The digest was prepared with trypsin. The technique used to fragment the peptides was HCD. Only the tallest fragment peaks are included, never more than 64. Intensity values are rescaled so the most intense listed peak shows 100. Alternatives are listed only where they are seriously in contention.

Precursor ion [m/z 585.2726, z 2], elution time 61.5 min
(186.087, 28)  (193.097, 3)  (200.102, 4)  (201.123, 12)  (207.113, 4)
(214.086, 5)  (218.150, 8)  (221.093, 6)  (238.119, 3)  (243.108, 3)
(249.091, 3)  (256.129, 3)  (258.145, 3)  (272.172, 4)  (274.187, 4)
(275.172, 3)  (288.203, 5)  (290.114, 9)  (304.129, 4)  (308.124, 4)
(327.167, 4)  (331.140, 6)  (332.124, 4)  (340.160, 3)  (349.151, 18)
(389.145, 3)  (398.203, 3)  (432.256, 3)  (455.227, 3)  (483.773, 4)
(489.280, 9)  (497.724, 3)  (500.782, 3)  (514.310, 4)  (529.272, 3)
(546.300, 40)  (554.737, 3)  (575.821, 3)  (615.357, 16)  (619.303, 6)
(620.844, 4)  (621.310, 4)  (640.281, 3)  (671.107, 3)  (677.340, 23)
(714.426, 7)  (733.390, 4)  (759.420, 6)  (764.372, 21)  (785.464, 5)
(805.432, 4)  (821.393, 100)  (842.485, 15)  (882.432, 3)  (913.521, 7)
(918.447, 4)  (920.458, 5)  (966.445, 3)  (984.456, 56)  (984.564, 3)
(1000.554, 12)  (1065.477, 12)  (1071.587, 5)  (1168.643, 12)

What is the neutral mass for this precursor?
1168.531 Da, i.e. (m/z − 1.00728) × 2.

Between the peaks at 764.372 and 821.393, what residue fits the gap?
The separation is 57.021, consistent with glycine (G) at residue mass 57.021.

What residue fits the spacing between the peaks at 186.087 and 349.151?
A difference of 163.064 is observed; it matches tyrosine (Y), residue mass 163.063.

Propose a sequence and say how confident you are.
NAYGSMGGGSLR [near certain, 99%]

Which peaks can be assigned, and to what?
b2 at 186.087, int YG-28 at 193.097, int SL at 201.123, int YG at 221.093, int GSL at 258.145, y2 at 288.203, int YGS-18 at 290.114, int YGS at 308.124, b3-18 at 331.140, b3-17 at 332.124, b3 at 349.151, b4-17 at 389.145, y4 at 432.256, y5 at 489.280, y6-17 at 529.272, y6 at 546.300, y7 at 677.340, y8 at 764.372, y9 at 821.393, y10-18 at 966.445, y10 at 984.456

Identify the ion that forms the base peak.
Peak at m/z 821.393, assigned y9: the last 9 residues (GSMGGGSLR), charge 1+.